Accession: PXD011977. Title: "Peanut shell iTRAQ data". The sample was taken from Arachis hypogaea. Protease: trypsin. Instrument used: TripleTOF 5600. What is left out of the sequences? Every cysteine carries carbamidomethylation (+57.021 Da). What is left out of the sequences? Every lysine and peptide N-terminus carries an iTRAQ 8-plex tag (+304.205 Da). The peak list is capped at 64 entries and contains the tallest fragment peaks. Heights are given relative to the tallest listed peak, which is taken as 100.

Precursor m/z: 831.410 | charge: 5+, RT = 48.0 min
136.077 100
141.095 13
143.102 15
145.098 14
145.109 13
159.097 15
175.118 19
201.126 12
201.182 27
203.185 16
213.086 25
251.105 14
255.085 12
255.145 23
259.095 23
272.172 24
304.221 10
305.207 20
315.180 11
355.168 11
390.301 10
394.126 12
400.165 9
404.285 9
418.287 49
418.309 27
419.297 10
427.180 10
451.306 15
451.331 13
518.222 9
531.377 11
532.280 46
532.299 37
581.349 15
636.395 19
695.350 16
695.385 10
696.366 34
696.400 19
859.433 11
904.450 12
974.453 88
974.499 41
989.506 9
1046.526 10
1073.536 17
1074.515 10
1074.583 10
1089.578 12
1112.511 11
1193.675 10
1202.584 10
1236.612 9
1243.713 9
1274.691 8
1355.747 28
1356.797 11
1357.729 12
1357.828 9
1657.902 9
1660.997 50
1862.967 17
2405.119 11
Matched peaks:
mz,ion
136.077,Y immonium
175.118,y1
255.145,y2-NH3
272.172,y2
390.301,a1
394.126,internal DYD
427.180,internal PDVD
532.280,y4
581.349,b2
695.350,y5
696.400,b3
989.506,y18(2+)
1073.536,b6
1112.511,y10
1202.584,y22(2+)
1236.612,b7
1862.967,y17
Best candidate: IYDYDVYNDLGNPDVDN[Deamidated]SLARPILGGSSEYPYPR 60% or IYDYDVYNDLGNPDVDNSLARPILGGSSEYPYPR via the M+1 peak 15%
Either deamidation, or the instrument picked a heavier isotope.